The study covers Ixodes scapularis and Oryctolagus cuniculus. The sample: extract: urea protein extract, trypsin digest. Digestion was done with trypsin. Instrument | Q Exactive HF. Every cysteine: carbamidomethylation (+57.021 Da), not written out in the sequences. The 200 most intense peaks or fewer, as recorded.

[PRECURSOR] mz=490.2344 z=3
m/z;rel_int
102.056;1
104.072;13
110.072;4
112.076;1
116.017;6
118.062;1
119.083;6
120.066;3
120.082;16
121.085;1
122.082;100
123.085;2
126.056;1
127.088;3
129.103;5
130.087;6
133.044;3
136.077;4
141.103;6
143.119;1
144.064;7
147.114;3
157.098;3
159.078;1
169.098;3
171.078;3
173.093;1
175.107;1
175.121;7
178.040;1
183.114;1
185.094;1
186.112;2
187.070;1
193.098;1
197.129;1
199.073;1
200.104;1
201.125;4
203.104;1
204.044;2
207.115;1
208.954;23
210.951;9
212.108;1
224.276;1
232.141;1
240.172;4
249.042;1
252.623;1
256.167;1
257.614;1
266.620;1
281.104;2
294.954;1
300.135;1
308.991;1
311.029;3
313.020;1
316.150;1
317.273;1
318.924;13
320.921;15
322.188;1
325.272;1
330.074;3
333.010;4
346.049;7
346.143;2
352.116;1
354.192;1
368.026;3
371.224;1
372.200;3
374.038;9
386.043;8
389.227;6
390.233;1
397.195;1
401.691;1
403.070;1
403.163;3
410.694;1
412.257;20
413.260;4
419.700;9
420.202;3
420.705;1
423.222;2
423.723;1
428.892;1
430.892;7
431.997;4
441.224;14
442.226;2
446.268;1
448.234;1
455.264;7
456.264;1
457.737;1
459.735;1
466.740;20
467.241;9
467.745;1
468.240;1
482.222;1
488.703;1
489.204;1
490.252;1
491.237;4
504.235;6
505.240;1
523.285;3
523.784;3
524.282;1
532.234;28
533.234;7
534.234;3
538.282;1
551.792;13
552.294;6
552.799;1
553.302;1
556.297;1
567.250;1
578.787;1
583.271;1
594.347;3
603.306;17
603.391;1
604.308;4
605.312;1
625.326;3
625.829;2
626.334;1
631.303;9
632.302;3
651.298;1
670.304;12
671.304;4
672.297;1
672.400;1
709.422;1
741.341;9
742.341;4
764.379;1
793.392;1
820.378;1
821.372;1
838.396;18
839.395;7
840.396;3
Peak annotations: 175.121 y1 +R, 322.188 y2 +F, 482.222 y3 +C, 583.271 y4 +T, 670.304 y5 +S, 741.341 y6 +A, 838.396 y7 +P, 419.700 y7^2+, 372.200 b4, 532.234 b5 +C, 266.620 b5^2+, 631.303 b6 +V, 820.378 y7-H2O, 410.694 y7-H2O^2+, 354.192 b4-H2O, 257.614 b5-H2O^2+, 603.306 a6, 120.082 Imm-F, 133.044 Imm-C(cam), 121.085 Imm-F iso1, 420.202 y7^2+ iso1, 420.705 y7^2+ iso2, 533.234 b5 iso1, 534.234 b5 iso2, 604.308 a6 iso1, 605.312 a6 iso2, 632.302 b6 iso1, 671.304 y5 iso1, 742.341 y6 iso1, 839.395 y7 iso1, 840.396 y7 iso2
Matches:
- RGGTCVPASTCFR	99%
Mods: only the fixed ones | Matched intensity: 27% | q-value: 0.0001 | Precursor neutral mass: 1467.681 Da | Order taken from the database: R1-T4